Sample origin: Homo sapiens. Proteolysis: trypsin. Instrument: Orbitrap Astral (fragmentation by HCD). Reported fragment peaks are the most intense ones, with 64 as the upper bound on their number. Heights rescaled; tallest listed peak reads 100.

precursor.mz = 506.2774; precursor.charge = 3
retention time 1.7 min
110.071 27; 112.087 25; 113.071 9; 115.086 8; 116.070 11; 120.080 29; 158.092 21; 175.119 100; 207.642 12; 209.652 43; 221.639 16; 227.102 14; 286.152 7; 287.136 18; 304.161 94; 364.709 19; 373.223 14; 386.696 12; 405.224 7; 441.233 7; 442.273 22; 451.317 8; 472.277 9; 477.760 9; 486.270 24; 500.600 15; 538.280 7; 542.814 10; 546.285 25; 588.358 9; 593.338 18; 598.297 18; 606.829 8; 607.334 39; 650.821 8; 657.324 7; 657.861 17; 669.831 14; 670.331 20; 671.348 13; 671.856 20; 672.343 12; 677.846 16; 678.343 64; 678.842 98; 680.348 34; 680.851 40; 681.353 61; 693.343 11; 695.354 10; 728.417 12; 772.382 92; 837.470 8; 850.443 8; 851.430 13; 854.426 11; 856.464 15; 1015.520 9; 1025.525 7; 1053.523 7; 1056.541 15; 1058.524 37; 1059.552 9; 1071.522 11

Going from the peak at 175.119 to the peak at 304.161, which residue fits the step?
Peak-to-peak difference 129.042; matches glutamate (E), residue mass 129.043.

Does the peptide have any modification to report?
Yep: a TMTpro tag on the N-terminus.

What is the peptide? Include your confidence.
(+304.21)-HFRPELEER (prob. 99%)

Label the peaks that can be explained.
175.119 y1; 304.161 y2; 772.382 y6; 607.334 b7++; 1058.524 y8-NH3; 120.080 immonium F; 110.071 immonium H; 546.285 y4; 112.087 immonium R-NH3; 486.270 b5++; 442.273 b1; 158.092 y1-NH3; 671.856 b8++; 364.709 b3-NH3++; 287.136 y2-NH3; 221.639 b1++; 500.600 parent-NH3+++; 373.223 b3++; 227.102 internal PE; 728.417 b3-NH3; 386.696 y6++; 542.814 b6++; 477.760 b5-NH3++; 538.280 y8++; 657.324 y5-H2O; 286.152 y2-H2O